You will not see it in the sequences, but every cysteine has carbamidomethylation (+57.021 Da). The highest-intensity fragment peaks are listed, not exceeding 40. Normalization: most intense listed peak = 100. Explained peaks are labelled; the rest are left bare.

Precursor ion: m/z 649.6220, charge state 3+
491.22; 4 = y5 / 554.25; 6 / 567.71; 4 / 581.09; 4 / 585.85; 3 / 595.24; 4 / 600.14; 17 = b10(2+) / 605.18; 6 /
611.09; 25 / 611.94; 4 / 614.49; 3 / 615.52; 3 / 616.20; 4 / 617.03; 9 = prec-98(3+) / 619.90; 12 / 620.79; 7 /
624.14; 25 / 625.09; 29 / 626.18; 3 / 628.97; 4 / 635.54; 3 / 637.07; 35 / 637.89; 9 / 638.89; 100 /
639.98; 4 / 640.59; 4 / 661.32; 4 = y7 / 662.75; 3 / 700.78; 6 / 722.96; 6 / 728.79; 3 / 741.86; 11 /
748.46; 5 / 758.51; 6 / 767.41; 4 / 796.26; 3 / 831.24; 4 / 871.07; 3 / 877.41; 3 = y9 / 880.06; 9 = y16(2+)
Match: STS(ph)FRQGPEESGLGEGTK (tentative); else S(ph)TSFRQGPEESGLGEGTK (speculative); else ST(ph)SFRQGPEESGLGEGTK (speculative)
Positional isomers that this scan does not fully resolve.
Source protein: Unconventional myosin-XVIIIa (Myo18a, Q9JMH9); Organism: Mus musculus

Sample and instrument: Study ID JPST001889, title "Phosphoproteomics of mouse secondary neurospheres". The biological material was derived from Mus musculus. Recorded for this sample: material: secondary neurospheres (neural stem cells). The peptides result from digestion with trypsin. Acquisition was done on LTQ Orbitrap. Fragment masses are of low resolution, good to about 0.5 m/z.